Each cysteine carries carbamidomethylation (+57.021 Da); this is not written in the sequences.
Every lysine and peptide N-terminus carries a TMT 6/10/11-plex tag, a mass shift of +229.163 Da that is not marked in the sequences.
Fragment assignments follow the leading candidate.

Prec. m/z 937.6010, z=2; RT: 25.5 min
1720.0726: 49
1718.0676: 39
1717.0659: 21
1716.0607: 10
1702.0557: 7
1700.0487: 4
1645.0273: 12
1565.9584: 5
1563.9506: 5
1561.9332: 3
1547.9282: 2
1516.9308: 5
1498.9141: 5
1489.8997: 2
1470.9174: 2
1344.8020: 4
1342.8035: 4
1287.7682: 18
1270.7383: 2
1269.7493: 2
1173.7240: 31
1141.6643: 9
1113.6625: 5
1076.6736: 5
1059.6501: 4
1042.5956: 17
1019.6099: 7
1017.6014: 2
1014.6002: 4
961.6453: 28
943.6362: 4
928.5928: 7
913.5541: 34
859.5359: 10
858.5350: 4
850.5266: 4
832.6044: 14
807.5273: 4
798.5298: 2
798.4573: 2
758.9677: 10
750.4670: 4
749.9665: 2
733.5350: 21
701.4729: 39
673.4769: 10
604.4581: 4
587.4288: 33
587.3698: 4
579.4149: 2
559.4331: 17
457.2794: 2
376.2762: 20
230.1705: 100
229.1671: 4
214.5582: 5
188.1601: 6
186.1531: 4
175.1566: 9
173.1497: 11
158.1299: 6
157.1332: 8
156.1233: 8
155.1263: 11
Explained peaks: 376.2762 y1 +K, 733.5350 y2 +K, 832.6044 y3 +V, 961.6453 y4 +E, 1076.6736 y5 +D, 1173.7240 y6 +P, 587.3698 y6++, 1287.7682 y7 +N, 587.4288 b1 +K, 701.4729 b2 +N, 798.5298 b3 +P, 913.5541 b4 +D, 457.2794 b4++, 1042.5956 b5 +E, 1141.6643 b6 +V, 1498.9141 b7 +K, 749.9665 b7++, 943.6362 y4-H2O, 1059.6501 y5-NH3, 1269.7493 y7-H2O, 1270.7383 y7-NH3, 559.4331 a1, 673.4769 a2, 1014.6002 a5, 1113.6625 a6, 928.5928 prec-H2O++, 798.4573 internal PDEVK, 230.1705 cleaved tag, 750.4670 b7++ isotope
Rank 1: KNPDEVKK [secure]
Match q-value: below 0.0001; Organism: Mus musculus

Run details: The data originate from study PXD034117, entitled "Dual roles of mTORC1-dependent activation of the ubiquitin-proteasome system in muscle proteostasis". The sample was obtained from Mus musculus. Conditions of this sample: material: skeletal muscle. The digesting enzyme was trypsin. Spectrometer: Q Exactive HF.